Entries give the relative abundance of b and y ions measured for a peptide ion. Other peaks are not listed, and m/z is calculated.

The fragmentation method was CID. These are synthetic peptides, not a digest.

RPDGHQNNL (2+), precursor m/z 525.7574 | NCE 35
246.1448 Th, 6 <y2>
254.1611 Th, 52 <b2>
313.1562 Th, 3 <y5^2>
341.6670 Th, 7 <y6^2>
346.1672 Th, 16 <b6^2>
360.1878 Th, 2 <y3>
369.1881 Th, 13 <b3>
399.1805 Th, 4 <y7^2>
403.1886 Th, 17 <b7^2>
426.2096 Th, 1 <b4>
447.7068 Th, 100 <y8^2>
460.2101 Th, 45 <b8^2>
488.2463 Th, 22 <y4>
563.2685 Th, 12 <b5>
625.3052 Th, 4 <y5>
682.3267 Th, 9 <y6>
691.3270 Th, 20 <b6>
797.3536 Th, 60 <y7>
805.3700 Th, 3 <b7>
894.4064 Th, 1 <y8>

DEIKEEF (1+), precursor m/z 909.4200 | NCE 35
295.1288 Th, 1 <y2>
358.1609 Th, 15 <b3>
424.1714 Th, 1 <y3>
486.2558 Th, 9 <b4>
552.2664 Th, 35 <y4>
615.2985 Th, 61 <b5>
665.3505 Th, 43 <y5>
744.3410 Th, 100 <b6>
794.3931 Th, 18 <y6>

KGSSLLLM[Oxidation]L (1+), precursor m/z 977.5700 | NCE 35
279.1373 Th, 1 <y2>
360.1878 Th, 1 <b4>
392.2214 Th, 5 <y3>
473.2718 Th, 10 <b5>
505.3054 Th, 3 <y4>
586.3559 Th, 37 <b6>
618.3895 Th, 3 <y5>
699.4399 Th, 100 <b7>
705.4215 Th, 2 <y6>
792.4536 Th, 2 <y7>
846.4753 Th, 50 <b8>
849.4750 Th, 10 <y8>

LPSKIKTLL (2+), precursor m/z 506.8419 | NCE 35
211.1441 Th, 5 <b2>
213.6392 Th, 1 <b4^2>
245.1860 Th, 3 <y2>
270.1812 Th, 1 <b5^2>
294.2100 Th, 1 <y5^2>
298.1761 Th, 2 <b3>
334.2287 Th, 1 <b6^2>
346.2336 Th, 1 <y3>
358.2574 Th, 1 <y6^2>
384.7525 Th, 23 <b7^2>
401.7735 Th, 9 <y7^2>
426.2711 Th, 5 <b4>
441.2946 Th, 40 <b8^2>
450.2999 Th, 100 <y8^2>
474.3286 Th, 6 <y4>
539.3552 Th, 4 <b5>
587.4127 Th, 8 <y5>
667.4501 Th, 6 <b6>
715.5076 Th, 4 <y6>
768.4978 Th, 7 <b7>
802.5397 Th, 17 <y7>
881.5818 Th, 4 <b8>
899.5924 Th, 6 <y8>

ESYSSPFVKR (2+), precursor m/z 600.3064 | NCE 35
175.1190 Th, 5 <y1>
217.0819 Th, 4 <b2>
303.2139 Th, 11 <y2>
323.7054 Th, 6 <y5^2>
367.2214 Th, 6 <y6^2>
380.1452 Th, 2 <b3>
402.2823 Th, 9 <y3>
410.7374 Th, 11 <y7^2>
467.1772 Th, 2 <b4>
492.2691 Th, 51 <y8^2>
513.2505 Th, 1 <b9^2>
535.7851 Th, 42 <y9^2>
549.3508 Th, 8 <y4>
554.2093 Th, 2 <b5>
646.4035 Th, 100 <y5>
651.2620 Th, 1 <b6>
733.4355 Th, 44 <y6>
798.3304 Th, 1 <b7>
820.4676 Th, 43 <y7>
897.3989 Th, 1 <b8>
983.5309 Th, 10 <y8>
1025.4939 Th, 1 <b9>
1070.5629 Th, 1 <y9>

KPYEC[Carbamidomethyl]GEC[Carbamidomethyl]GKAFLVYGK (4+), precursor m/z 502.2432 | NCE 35
147.1128 Th, 1 <y1>
184.1024 Th, 1 <y3^2>
195.1128 Th, 1 <b3^2>
204.1343 Th, 2 <y2>
226.1550 Th, 7 <b2>
233.6366 Th, 10 <y4^2>
259.6341 Th, 1 <b4^2>
290.1787 Th, 5 <y5^2>
328.1955 Th, 1 <y9^3>
339.6494 Th, 9 <b5^2>
363.7129 Th, 3 <y6^2>
367.1976 Th, 36 <y3>
368.1602 Th, 12 <b6^2>
381.5391 Th, 11 <y10^3>
389.2183 Th, 6 <b3>
399.2314 Th, 2 <y7^2>
427.5181 Th, 2 <b11^3>
432.6815 Th, 29 <b7^2>
443.5604 Th, 4 <y12^3>
463.2789 Th, 1 <y8^2>
466.2660 Th, 45 <y4>
476.5409 Th, 11 <b12^3>
491.7896 Th, 25 <y9^2>
496.9040 Th, 3 <y13^3>
512.6968 Th, 4 <b8^2>
518.2609 Th, 7 <b4>
541.2075 Th, 3 <b9^2>
547.2584 Th, 12 <b14^3>
571.8050 Th, 100 <y10^2>
579.3501 Th, 14 <y5>
594.2726 Th, 27 <y15^3>
601.6129 Th, 6 <b15^3>
605.2550 Th, 3 <b10^2>
626.6235 Th, 3 <y16^3>
636.3263 Th, 15 <y11^2>
640.7736 Th, 25 <b11^2>
664.8370 Th, 33 <y12^2>
678.2916 Th, 7 <b5>
714.3077 Th, 73 <b12^2>
726.4185 Th, 1 <y6>
735.3130 Th, 4 <b6>
744.8524 Th, 4 <y13^2>
770.8498 Th, 65 <b13^2>
797.4556 Th, 1 <y7>
809.3736 Th, 1 <y14^2>
820.3840 Th, 8 <b14^2>
864.3557 Th, 3 <b7>
925.5505 Th, 1 <y8>
939.4317 Th, 1 <y16^2>
982.5720 Th, 1 <y9>
1024.3862 Th, 1 <b8>
1081.4077 Th, 1 <b9>

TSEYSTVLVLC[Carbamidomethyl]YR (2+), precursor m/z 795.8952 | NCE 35
318.1296 Th, 2 <b3>
338.1823 Th, 9 <y2>
412.2284 Th, 1 <y6^2>
481.1929 Th, 6 <b4>
498.2129 Th, 80 <y3>
512.2864 Th, 1 <y8^2>
568.2249 Th, 2 <b5>
611.2970 Th, 100 <y4>
637.3341 Th, 2 <y10^2>
669.2726 Th, 4 <b6>
701.8554 Th, 4 <y11^2>
710.3654 Th, 52 <y5>
745.3714 Th, 2 <y12^2>
768.3410 Th, 27 <b7>
823.4495 Th, 85 <y6>
881.4251 Th, 19 <b8>
922.5179 Th, 16 <y7>
980.4935 Th, 32 <b9>
1023.5656 Th, 15 <y8>
1093.5775 Th, 28 <b10>
1110.5975 Th, 16 <y9>
1253.6083 Th, 7 <b11>
1273.6609 Th, 6 <y10>
1402.7035 Th, 2 <y11>
1416.6715 Th, 3 <b12>
1489.7356 Th, 1 <y12>